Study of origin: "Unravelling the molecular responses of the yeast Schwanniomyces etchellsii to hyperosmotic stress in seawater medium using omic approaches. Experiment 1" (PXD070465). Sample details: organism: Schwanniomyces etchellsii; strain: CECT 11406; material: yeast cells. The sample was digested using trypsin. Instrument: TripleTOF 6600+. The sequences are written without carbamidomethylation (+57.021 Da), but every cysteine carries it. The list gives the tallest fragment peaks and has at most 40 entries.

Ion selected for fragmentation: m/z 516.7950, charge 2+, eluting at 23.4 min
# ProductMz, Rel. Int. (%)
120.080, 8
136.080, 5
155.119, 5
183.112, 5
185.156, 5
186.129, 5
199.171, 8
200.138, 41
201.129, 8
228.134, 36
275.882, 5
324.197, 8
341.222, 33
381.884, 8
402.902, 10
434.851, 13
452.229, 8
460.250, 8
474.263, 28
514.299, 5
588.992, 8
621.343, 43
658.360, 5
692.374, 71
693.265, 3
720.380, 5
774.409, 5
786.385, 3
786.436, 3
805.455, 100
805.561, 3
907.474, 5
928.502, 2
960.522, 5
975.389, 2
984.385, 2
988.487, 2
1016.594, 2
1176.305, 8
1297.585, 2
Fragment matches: 120.08 is imm. F, 200.14 is a2, 228.13 is b2, 324.20 is b3-NH3, 341.22 is b3, 474.26 is y4, 621.34 is y5, 692.37 is y6, 805.46 is y7
Peptide: NLLAFPTTR
Match probability: 0.99
Modified residues: none | Molecular formula: C47H77N13O13 | Theoretical neutral mass: 1031.5764 Da | Mass error: -0.9 ppm | Share of listed intensity explained: 70% | Cleavages seen: 4 of 8 | Measured neutral mass: 1031.575 Da | Residues the ladder does not order: N1-L2, P6-R9